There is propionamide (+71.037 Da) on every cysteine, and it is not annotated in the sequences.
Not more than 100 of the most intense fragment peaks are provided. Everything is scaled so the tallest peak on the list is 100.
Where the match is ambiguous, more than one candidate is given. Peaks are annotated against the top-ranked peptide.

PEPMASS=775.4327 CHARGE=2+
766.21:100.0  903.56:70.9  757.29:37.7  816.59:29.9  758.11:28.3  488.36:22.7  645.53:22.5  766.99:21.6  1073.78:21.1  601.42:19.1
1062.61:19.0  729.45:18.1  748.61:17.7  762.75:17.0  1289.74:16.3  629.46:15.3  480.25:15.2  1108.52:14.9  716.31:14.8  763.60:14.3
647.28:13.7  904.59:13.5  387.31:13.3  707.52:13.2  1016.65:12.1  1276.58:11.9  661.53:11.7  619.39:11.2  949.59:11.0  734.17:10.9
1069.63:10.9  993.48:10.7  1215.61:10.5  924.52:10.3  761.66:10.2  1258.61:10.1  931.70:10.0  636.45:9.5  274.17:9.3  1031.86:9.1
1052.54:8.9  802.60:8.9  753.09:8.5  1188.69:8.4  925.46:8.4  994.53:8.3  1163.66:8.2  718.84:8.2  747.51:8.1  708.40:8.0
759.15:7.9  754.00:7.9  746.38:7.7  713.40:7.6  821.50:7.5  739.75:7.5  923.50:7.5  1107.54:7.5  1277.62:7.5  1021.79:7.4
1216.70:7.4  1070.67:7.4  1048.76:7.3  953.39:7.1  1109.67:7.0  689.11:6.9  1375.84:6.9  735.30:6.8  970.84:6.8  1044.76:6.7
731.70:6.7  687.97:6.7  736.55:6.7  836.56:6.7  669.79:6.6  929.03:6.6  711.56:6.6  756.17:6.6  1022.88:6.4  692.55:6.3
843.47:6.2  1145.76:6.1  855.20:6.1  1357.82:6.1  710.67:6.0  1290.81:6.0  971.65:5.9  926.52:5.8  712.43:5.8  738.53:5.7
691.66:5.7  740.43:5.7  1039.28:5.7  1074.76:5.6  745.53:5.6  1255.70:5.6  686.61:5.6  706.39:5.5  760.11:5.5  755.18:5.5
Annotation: 766.21: precursor-H2O 2+ | 903.56: y8 | 816.59: y7 | 488.36: y4 | 645.53: y12 2+ | 1073.78: y10 | 601.42: y5 | 1062.61: b10 | 729.45: y6 | 1289.74: y12 | 629.46: b6-H2O | 716.31: b7-H2O | 647.28: b6 | 904.59: y8 iso1 | 387.31: y3 | 1016.65: y9 | 1276.58: b12 | 619.39: a6 | 949.59: b9 | 1258.61: b12-H2O | 274.17: y2 | 1188.69: y11 | 1163.66: b11 | 718.84: y13 2+ | 821.50: b8 | 1277.62: b12 iso1 | 1375.84: b13 | 711.56: y6-H2O | 1145.76: b11-H2O | 1357.82: b13-H2O | 1290.81: y12 iso1 | 1074.76: y10 iso1 | 706.39: a7
What it could be:
- IFTDGLSSQITIVR: 99%
Mods: none | Theoretical neutral mass: 1548.8512 Da | Precursor error: -0.2 ppm | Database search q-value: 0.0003 | Order not fixed by the main ion series: none

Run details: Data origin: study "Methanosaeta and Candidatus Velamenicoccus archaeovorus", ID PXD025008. Sample details: run type: fraction series; organism: Methanosaeta and Candidatus Velamenicoccus archaeovorus (enrichment culture); material: cells; medium: methanogenic medium with limonene as carbon source; fraction: gel slice 02. The proteins were cleaved with trypsin. The fragmentation method was CID, and the measurements were made on LTQ Orbitrap Velos. Fragment m/z values are accurate only to about 0.5.